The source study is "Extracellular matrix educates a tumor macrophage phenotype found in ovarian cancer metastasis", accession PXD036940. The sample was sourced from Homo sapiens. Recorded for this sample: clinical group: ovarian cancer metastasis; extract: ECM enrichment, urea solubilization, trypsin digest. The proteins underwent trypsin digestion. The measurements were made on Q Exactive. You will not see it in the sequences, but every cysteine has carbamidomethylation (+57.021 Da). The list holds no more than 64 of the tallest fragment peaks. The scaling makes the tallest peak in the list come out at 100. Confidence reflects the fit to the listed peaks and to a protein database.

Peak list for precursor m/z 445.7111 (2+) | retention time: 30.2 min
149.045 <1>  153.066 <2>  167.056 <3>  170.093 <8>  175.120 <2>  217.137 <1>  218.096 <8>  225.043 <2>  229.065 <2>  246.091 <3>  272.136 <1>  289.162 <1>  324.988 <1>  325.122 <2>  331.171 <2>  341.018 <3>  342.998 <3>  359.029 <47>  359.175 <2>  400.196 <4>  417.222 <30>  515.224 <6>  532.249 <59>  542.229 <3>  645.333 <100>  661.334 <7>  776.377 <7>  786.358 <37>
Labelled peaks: 175.120 = y1; 289.162 = y2; 417.222 = y3; 532.249 = y4; 645.333 = y5; 776.377 = y6; 246.091 = b2; 359.175 = b3; 272.136 = y2-NH3; 400.196 = y3-NH3; 515.224 = y4-NH3; 229.065 = b2-NH3; 218.096 = a2
Interpretation: NMIDQNR (prob. 99%)
Share of listed intensity explained: 65% | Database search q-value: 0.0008 | Observed mass: 889.408 Da